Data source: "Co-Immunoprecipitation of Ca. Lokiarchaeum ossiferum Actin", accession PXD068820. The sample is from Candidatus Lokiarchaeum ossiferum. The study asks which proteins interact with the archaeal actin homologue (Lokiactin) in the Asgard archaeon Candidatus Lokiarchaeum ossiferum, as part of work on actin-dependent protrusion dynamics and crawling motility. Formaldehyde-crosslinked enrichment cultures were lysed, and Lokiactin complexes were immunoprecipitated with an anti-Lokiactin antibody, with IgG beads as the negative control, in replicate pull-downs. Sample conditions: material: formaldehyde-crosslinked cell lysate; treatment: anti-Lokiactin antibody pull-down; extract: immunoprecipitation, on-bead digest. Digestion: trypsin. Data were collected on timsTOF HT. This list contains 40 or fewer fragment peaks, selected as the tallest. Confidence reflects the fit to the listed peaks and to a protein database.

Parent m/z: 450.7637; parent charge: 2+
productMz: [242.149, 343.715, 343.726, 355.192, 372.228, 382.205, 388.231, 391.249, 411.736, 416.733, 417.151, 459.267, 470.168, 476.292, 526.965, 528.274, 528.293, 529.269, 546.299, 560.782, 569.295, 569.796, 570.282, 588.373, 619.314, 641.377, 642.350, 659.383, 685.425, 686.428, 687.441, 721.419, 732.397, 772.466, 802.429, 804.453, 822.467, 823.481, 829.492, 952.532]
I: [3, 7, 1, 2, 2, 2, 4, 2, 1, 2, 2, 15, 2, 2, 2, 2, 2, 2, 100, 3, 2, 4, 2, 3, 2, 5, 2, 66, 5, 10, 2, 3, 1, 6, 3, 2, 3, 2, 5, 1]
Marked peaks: y3 (388.23) | y4 (459.27) | y5 (546.30) | y6 (659.38) | y7 (772.47) | y8 (829.49) | b3 (242.15) | y5-H2O (528.29) | y5-NH3 (529.27) | y6-H2O (641.38) | y6-NH3 (642.35)
Rank 1: AGIISAVNR
ID confidence: firm, 99%
Elemental formula: C38H69N13O12 | Intensity explained: 74% | Cleavages seen: 6 of 8 | Measured neutral mass: 899.513 Da | Order taken from the database: V7-R9